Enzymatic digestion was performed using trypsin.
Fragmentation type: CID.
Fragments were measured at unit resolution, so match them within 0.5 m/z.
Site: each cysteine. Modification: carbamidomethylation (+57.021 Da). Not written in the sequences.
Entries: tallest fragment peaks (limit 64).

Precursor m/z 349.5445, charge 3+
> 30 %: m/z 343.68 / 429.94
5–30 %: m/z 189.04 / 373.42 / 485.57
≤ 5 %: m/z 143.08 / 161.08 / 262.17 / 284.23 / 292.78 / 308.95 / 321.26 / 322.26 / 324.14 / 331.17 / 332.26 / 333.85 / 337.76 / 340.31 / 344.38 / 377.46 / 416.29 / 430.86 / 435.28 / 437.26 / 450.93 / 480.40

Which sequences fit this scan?
STIESILKR - 0.99

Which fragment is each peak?
a2 at 161.08, b2 at 189.04, y5++ at 308.95, precursor-H2O+++ at 343.68, y7++ at 429.94, y8++ at 480.40